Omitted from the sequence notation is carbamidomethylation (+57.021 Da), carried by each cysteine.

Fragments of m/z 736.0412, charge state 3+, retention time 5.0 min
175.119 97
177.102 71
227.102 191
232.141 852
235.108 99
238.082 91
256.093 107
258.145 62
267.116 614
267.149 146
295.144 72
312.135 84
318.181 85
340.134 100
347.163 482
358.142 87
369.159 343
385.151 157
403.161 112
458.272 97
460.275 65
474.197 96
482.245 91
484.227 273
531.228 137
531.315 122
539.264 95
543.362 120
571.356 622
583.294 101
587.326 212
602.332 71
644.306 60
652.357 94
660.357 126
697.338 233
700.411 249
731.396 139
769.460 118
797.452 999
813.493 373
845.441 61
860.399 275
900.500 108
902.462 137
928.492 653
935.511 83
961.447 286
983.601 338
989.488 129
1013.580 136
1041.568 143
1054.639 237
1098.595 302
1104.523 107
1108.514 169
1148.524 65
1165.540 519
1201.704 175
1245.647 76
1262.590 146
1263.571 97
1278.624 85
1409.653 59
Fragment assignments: [(175.119, "y(1)"), (232.141, "y(2)"), (484.227, "y(4)"), (583.294, "y(5)"), (697.338, "y(6)"), (860.399, "y(7)"), (961.447, "y(8)"), (1108.514, "y(9)"), (1165.540, "y(10)"), (1278.624, "y(11)"), (1409.653, "y(12)"), (458.272, "b(4)"), (571.356, "b(5)"), (797.452, "b(7)"), (928.492, "b(8)"), (1041.568, "b(9)"), (1098.595, "b(10)"), (543.362, "a(5)"), (769.460, "a(7)"), (900.500, "a(8)"), (1013.580, "a(9)"), (227.102, "int PE"), (318.181, "int IGF"), (340.134, "int PEM-H2O"), (358.142, "int PEM")]
Candidates, best first:
#1 RSTILPEMIGFTYNVHN[Deamidated]GR [99%]
Calculated monoisotopic mass: 2205.1001 Da
Error: +0.8 ppm
Intensity explained: 53%
Bonds covered: 13 of 18
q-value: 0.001
Species: Helicobacter pylori
Neutral mass: 2205.102 Da
Residues whose order the peaks leave open: R1-I4, P6-E7, H16-N17

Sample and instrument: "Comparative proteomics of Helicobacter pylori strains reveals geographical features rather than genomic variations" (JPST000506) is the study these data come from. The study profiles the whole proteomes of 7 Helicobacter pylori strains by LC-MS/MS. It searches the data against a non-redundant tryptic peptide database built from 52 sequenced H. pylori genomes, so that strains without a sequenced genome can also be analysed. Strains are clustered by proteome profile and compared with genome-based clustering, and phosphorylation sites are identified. Sample conditions: organism: Helicobacter pylori. Peptides were produced with trypsin as the protease.